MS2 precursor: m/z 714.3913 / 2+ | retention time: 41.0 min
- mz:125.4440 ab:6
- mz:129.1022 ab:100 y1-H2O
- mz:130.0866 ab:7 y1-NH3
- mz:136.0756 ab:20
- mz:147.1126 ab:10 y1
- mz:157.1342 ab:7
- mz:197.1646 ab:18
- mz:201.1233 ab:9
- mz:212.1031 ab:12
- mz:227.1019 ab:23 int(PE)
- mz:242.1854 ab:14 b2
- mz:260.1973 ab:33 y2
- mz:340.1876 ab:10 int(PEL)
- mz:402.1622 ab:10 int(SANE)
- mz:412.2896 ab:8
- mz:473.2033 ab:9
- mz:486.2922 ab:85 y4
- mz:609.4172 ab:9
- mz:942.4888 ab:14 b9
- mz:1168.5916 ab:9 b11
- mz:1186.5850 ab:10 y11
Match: KIASANEIDPELK
Confidence in the match: high, 90%
Not ruled out: -
PTMs: none | Calculated mass: 1426.7668 Da | Protein: Dipeptidyl-peptidase 5 (AFUA_2G09030, P0C959) | Position in protein: 423-435

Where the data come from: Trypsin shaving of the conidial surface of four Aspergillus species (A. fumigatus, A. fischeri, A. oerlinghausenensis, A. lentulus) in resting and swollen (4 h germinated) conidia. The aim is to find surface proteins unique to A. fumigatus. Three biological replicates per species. Sample details: material: conidial surface peptides (trypsin shaving); medium: potato dextrose agar. The digest was prepared with trypsin. Recorded on Q Exactive HF.